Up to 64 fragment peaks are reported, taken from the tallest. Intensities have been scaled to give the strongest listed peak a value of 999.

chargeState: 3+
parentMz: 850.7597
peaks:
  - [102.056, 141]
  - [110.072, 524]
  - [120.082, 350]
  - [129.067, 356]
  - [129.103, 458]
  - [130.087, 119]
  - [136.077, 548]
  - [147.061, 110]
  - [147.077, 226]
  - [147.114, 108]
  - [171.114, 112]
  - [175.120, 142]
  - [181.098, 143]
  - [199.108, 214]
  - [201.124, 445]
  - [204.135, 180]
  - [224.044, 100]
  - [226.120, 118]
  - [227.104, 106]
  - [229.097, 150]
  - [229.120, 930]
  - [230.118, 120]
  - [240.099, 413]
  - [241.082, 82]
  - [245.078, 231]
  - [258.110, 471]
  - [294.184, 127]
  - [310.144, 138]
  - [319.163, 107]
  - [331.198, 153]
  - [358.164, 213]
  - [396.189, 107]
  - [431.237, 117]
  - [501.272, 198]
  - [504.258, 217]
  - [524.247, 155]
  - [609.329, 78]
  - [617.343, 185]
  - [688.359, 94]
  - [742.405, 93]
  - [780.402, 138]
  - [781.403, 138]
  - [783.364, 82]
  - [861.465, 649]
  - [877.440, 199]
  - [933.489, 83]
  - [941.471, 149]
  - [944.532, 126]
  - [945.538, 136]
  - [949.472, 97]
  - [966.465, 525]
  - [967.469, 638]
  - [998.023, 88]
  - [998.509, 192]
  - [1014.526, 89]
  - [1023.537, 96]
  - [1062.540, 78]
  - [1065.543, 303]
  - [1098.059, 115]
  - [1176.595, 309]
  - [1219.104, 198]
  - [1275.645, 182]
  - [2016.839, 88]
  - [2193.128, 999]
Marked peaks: 147.114 y1 +K, 204.135 y2 +G, 617.343 y6, 861.465 y8 +PF, 431.237 y8(2+), 1062.540 y10 +NS, 1176.595 y11 +N, 877.440 y16(2+), 941.471 y17(2+) +Q, 998.023 y18(2+) +L, 2193.128 y20 +PT, 1219.104 y22(2+) +DE, 229.120 b2 +ID, 358.164 b3 +E, 1275.645 b11, 129.103 y1-H2O, 130.087 y1-NH3, 201.124 a2, 102.056 imm. E, 120.082 imm. F
Top candidate: IDEPTLQMTFVVNNSPFAGREGK, very strong
Modifications: none | Precursor error: -0.5 ppm | Backbone bonds with an ion: 13 of 22 | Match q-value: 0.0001

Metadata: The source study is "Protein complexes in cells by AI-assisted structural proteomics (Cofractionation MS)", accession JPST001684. Organism: Bacillus subtilis subsp. subtilis str. 168. Experimental condition: strain: 168. The proteins were cleaved with trypsin. Instrument = Q Exactive.